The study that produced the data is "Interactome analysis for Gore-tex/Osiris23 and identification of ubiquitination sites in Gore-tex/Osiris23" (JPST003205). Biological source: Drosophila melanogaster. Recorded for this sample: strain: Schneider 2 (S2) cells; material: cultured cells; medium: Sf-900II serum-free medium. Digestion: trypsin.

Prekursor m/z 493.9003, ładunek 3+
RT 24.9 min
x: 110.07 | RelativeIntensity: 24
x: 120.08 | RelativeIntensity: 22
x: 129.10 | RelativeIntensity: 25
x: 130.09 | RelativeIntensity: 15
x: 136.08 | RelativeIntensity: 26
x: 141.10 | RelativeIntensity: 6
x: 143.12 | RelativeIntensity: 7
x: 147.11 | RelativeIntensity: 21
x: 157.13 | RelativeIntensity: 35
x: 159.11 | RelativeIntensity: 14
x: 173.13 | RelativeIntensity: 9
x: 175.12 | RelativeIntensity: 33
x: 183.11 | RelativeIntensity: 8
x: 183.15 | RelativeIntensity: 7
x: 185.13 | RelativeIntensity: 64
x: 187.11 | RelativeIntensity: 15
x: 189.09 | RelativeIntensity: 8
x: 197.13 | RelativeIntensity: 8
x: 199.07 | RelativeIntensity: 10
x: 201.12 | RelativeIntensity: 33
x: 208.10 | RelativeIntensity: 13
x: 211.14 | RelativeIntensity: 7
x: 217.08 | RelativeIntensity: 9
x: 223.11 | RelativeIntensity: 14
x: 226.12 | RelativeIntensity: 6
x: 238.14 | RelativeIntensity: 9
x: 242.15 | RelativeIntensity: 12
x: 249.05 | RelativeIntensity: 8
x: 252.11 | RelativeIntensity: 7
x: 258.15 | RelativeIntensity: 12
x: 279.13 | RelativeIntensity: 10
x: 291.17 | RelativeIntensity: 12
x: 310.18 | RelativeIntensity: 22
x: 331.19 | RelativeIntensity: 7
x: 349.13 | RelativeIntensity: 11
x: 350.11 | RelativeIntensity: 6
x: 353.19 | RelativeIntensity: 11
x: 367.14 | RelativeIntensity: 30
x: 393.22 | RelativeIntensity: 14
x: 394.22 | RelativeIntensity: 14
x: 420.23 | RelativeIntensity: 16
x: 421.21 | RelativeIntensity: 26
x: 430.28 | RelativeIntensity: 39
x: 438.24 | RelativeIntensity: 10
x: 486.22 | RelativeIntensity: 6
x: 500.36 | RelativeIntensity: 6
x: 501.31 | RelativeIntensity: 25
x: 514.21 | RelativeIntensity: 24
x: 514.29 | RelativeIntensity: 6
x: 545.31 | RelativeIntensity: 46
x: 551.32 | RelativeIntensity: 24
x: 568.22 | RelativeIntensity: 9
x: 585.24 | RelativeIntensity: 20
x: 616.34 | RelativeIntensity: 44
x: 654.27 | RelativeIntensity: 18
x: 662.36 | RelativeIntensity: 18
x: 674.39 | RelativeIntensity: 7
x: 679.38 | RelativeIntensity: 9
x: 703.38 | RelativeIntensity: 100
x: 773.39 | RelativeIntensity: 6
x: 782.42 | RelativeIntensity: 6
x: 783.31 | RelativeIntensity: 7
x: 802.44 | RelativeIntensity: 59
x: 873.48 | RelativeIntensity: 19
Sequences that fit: {"DNHFASEQLQYK": 0.99}
Mods: none
Calculated monoisotopic mass: 1478.6790 Da
Source protein: Karst, isoform E (kst, A8JNJ6)
Protein positions: 3109-3120
Measured neutral mass: 1478.679 Da
Order not shown by the fragments: D1-H3, S6-E7
Peak labels: 147.11 y1, 310.18 y2, 438.24 y3, 551.32 y4, 679.38 y5, 367.14 b3, 514.21 b4, 585.24 b5, 129.10 y1-H2O, 130.09 y1-NH3, 420.23 y3-H2O, 421.21 y3-NH3, 662.36 y5-NH3, 349.13 b3-H2O, 350.11 b3-NH3, 568.22 b5-NH3, 654.27 b6-H2O, 783.31 b7-H2O, 486.22 a4, 110.07 imm H, 120.08 imm F, 136.08 imm Y